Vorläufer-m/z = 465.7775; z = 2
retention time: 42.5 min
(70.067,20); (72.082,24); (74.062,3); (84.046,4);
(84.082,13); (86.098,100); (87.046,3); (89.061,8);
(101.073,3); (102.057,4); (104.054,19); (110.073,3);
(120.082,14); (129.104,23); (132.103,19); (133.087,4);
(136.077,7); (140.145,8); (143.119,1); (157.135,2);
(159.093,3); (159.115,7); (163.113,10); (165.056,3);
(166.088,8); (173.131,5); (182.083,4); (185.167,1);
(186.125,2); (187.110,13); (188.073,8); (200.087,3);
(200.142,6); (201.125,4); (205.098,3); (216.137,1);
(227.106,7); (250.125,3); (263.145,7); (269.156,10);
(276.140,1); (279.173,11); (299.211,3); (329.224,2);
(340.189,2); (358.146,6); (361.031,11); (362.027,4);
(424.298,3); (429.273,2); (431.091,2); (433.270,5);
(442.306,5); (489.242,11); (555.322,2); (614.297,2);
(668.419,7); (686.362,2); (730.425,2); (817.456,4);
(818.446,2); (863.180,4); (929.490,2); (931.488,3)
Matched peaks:
  70.067 imm P
  84.046 imm E-18
  84.082 imm K-17
  86.098 imm L/I
  102.057 imm E
  104.054 imm M
  132.103 y1
  173.131 a2
  201.125 b2
  216.137 internal SK
  227.106 internal PE
  263.145 y2
  329.224 b3
  340.189 internal LPE
  358.146 internal PEM
  424.298 b4-18
  442.306 b4
  489.242 y4
  730.425 y6
  817.456 y7
Potential peptides: {"LSKLPEML": "95%"}
Precursor error: +15.9 ppm; Share of listed intensity explained: 49%; Backbone bonds with an ion: 6 of 7; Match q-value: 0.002; Source protein: Glutathione S-transferase class-mu 26 kDa isozyme (P08515); Species: Schistosoma japonicum; Order not shown by the fragments: P5-E6

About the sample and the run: Species: Malus domestica. The study asks whether the apple kinase MdMPK4 phosphorylates the transcription factor MdERF17, which contributes to chlorophyll degradation in fruit peel. An in vitro kinase assay was run and the reaction product was analysed by LC-MS/MS to map phosphorylation sites. Experimental condition: extract: in-gel chymotrypsin digest. Proteolytic enzyme: chymotrypsin. Spectrometer: Q Exactive.